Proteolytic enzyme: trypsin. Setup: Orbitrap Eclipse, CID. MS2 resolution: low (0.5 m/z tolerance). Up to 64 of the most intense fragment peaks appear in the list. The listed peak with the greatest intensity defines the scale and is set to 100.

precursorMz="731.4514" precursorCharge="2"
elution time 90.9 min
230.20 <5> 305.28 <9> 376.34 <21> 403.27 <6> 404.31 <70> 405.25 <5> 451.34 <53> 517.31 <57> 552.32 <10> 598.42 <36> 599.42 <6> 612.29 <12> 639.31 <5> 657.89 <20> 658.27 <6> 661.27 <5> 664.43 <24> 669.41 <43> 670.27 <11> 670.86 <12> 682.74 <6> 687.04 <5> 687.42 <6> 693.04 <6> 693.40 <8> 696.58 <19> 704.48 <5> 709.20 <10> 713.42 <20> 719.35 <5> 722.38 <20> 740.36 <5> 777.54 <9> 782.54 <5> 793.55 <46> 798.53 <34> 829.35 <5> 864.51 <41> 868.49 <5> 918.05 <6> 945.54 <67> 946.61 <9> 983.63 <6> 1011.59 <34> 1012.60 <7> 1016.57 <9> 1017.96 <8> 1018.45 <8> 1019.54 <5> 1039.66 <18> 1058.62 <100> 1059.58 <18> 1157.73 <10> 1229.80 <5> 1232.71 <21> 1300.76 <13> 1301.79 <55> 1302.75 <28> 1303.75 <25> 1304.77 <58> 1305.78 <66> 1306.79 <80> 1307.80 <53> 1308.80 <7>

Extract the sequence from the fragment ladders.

The precursor has m/z 731.4514 and charge 2+, which gives a neutral mass of 1460.888 Da.

y series, C-terminal residue first, counted from water plus a proton (19.018):
y1 451.34: +432.32 = K(+304.21)
y2 598.42: +147.08 = F
y3 669.41: +70.99 = A
y4 798.53: +129.12 = E
y5 945.54: +147.01 = F
y6 1058.62: +113.08 = L/I
The last y ion falls 403.28 short of MH+, which corresponds to V with the terminal +304.21

b ions, from the N-terminus, starting at a proton (1.007):
b1 404.31: +403.30 = V with the terminal +304.21
b2 517.31: +113.00 = L/I
b3 664.43: +147.12 = F
b4 793.55: +129.12 = E
b5 864.51: +70.96 = A
b6 1011.59: +147.08 = F
Remaining mass between the last b ion and MH+ - H2O: 432.29 = K(+304.21)

So the match is [+304.2071]-VIFEAFK[+304.2071], and its mass works out to 1460.889 Da. The masses do not tell L from I, so that choice is not read from the ladders.

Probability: 99%
Marked peaks: y6 = 1058.62, b1 = 404.31, y5 = 945.54, b2 = 517.31, y1 = 451.34, b4 = 793.55, y3 = 669.41, b5 = 864.51, y2 = 598.42, b6 = 1011.59, y4 = 798.53, b3 = 664.43, a1 = 376.34, precursor-H2O 2+ = 722.38, y6 isotope = 1059.58, y3 isotope = 670.27, y5 isotope = 946.61, b6 isotope = 1012.60, y2 isotope = 599.42, a6 = 983.63, b1 isotope = 405.25